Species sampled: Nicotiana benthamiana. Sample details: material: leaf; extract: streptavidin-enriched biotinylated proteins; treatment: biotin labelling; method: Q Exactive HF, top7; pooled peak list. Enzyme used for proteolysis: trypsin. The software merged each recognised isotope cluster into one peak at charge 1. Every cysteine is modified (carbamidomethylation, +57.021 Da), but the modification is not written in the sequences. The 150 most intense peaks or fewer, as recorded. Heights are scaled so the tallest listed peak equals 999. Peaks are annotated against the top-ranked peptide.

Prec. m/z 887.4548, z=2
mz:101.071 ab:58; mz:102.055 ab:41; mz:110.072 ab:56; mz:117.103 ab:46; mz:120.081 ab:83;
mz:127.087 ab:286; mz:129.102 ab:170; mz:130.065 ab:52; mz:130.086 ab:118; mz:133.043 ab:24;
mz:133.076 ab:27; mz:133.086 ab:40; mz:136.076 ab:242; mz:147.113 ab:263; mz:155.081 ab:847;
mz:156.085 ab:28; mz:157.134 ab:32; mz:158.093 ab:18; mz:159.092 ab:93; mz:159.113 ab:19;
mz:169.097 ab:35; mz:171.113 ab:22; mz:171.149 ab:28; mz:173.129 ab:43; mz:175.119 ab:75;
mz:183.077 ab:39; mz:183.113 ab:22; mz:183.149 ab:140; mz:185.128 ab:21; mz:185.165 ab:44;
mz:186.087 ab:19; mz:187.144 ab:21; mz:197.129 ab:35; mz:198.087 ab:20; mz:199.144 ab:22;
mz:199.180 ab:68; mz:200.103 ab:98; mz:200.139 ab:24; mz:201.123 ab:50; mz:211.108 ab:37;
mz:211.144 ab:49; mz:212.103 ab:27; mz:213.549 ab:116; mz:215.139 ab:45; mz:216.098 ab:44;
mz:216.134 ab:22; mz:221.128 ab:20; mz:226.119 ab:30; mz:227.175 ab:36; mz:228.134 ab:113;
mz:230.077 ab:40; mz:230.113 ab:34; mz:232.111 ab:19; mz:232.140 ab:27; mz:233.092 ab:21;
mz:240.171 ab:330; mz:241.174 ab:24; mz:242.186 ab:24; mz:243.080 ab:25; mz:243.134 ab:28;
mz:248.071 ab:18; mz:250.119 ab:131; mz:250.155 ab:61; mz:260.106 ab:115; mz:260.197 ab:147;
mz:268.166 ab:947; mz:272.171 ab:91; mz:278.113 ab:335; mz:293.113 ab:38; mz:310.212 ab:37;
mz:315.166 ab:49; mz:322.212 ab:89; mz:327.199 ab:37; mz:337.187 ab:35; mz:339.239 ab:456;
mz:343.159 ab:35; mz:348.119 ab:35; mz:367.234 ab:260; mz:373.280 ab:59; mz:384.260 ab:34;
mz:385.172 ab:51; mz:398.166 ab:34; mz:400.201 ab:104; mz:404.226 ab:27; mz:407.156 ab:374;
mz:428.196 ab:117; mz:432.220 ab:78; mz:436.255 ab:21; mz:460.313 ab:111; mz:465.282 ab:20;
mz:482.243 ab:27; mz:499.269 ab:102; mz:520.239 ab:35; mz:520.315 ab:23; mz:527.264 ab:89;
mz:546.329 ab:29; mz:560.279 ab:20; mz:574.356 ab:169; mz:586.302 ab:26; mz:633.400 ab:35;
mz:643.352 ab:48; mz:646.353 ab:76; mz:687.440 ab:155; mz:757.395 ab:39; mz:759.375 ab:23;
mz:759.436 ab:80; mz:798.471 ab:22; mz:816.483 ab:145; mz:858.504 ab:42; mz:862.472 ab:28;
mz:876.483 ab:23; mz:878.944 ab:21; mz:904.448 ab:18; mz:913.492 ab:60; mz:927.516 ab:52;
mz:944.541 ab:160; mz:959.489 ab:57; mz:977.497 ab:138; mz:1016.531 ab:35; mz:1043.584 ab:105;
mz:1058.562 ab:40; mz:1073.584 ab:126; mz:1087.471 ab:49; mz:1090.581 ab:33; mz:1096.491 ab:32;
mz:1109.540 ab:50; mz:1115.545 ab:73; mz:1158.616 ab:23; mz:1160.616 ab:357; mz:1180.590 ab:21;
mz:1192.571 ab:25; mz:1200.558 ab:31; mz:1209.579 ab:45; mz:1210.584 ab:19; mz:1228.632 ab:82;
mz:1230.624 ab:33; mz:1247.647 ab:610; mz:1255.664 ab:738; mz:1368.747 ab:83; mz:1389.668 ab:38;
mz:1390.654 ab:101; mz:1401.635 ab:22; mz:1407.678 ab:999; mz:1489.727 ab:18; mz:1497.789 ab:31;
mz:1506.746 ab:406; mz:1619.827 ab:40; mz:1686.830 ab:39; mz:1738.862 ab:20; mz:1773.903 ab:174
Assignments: y1 +K (147.113); y2 +I (260.197); y3 +L (373.280); y4 +S (460.313); y5 +N (574.356); y6 +L (687.440); y7 +E (816.483); y8 +Q (944.541); y9 +E (1073.584); y10 +S (1160.616); y11 +S (1247.647); y12 +C (1407.678); y13 +V (1506.746); y14 +I (1619.827); b2 +GP (155.081); b3 +I (268.166); b4 +V (367.234); b5 +C (527.264); b10 (1087.471); b11 +L (1200.558); b13 +NS (1401.635); y1-H2O (129.102); y1-NH3 (130.086); y2-H2O (242.186); y7-H2O (798.471); y8-NH3 (927.516); y11-NH3 (1230.624); y12-H2O (1389.668); y12-NH3 (1390.654); y13-NH3 (1489.727); b3-H2O (250.155); a2 (127.087); a3 (240.171); a4 (339.239); a5 (499.269); p-NH3++ (878.944); p (1773.903); int SL-CO (173.129); int SL-H2O (183.113); int PI-CO (183.149); int LI-CO (199.180); int LN-CO (200.139); int SL (201.123); int PI (211.144); int EL-CO (215.139); int LI (227.175); int LN (228.134); int VC-CO (232.111); int EL (243.134); int CS (248.071); int VC (260.106); int PIV (310.212); int LNS (315.166); immonium Q (101.071); immonium E (102.055); immonium C(cam) (133.043); b2 isotope (156.085); a3 isotope (241.174)
Match: GPIVCSSEQELNSLIK, 0.99
Modified residues: only the fixed ones | Theoretical neutral mass: 1772.8979 Da | Precursor error: -1.6 ppm | Explained intensity: 62% | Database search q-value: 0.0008 | Precursor neutral mass: 1772.895 Da